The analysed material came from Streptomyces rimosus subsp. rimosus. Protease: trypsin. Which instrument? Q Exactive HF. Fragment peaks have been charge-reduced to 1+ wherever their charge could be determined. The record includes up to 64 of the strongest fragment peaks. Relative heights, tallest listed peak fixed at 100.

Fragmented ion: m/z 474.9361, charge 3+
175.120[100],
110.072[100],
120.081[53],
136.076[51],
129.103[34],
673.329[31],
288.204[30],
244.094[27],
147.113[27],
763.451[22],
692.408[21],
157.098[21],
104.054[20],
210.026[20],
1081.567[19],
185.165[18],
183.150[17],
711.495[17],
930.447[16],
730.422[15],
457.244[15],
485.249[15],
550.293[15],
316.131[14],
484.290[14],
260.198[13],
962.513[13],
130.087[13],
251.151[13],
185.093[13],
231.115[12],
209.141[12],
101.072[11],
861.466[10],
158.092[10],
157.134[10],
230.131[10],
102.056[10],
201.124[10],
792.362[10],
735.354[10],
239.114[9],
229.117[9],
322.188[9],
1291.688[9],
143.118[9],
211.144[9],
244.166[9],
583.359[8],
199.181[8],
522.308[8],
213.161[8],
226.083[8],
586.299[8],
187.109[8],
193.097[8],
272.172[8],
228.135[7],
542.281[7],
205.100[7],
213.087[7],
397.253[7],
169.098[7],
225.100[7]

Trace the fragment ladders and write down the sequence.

For the precursor at m/z 474.9361 in charge state 3+, the neutral mass is 1421.786 Da.

The y-ion series, read from the C-terminus, with a start of 19.018 (water plus a proton):
y1 147.113: +128.095 = K
y2 260.198: +113.085 = L/I
y3 397.253: +137.055 = H
y4 484.290: +87.037 = S
y5 583.359: +99.069 = V
y6 730.422: +147.063 = F
y7 861.466: +131.044 = M
y8 962.513: +101.047 = T
Step from the last y ion to MH+: 460.28 = a gap, left open

Combined: <460.28>TMFVSHLK. These steps give only the mass of each gap. Each L may be isoleucine.

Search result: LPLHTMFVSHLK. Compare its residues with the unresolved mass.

LPLH accounts for the 460.28 gap (calc. 460.280).
Whole peptide: calculated 1421.785 Da, measured 1421.786.

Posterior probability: 0.99
Ion assignments: [(147.113, "y1"), (260.198, "y2"), (397.253, "y3"), (484.290, "y4"), (583.359, "y5"), (730.422, "y6"), (861.466, "y7"), (962.513, "y8"), (550.293, "y9(2+)"), (211.144, "b2"), (129.103, "y1-18"), (130.087, "y1-17"), (1081.567, "y9-18"), (1291.688, "y11-18"), (183.150, "a2"), (104.054, "imm(M)"), (110.072, "imm(H)"), (120.081, "imm(F)")]